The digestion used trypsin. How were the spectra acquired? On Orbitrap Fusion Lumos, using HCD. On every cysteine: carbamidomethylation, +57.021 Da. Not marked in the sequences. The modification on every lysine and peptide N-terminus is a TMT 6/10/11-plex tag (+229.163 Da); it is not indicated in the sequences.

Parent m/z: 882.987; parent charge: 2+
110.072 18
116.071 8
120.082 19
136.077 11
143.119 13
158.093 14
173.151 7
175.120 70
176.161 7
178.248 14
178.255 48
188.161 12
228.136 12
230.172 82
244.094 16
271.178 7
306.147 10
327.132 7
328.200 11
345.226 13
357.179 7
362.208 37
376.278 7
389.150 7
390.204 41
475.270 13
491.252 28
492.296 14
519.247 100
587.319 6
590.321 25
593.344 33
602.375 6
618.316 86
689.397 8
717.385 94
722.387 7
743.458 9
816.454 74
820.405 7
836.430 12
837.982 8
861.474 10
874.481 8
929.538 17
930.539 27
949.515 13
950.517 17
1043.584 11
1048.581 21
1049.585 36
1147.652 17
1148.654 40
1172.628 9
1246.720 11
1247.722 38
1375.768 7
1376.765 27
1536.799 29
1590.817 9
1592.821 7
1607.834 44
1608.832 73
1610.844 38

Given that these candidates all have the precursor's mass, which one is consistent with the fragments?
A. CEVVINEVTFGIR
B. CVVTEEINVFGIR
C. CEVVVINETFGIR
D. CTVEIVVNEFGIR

C
Match counts for b and y ions: 14 for A, 7 for B, 19 for C and 8 for D.

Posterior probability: 0.99
Fragment matches: Imm-F (120.082), y1-17 (158.093), y1 (175.120), IN internal (228.136), whole tag (230.172), NE internal (244.094), y2-17 (271.178), TFG internal (306.147), y3-17 (328.200), y3 (345.226), INE internal (357.179), a1 (362.208), b1 (390.204), y4-17 (475.270), a2 (491.252), y4 (492.296), b2 (519.247), a3 (590.321), y5 (593.344), b3 (618.316), b4 (717.385), y6 (722.387), b5 (816.454), y7 (836.430), b6 (929.538), y8 (949.515), b7 (1043.584), y9 (1048.581), y10 (1147.652), b8 (1172.628), y11 (1246.720), y12 (1375.768)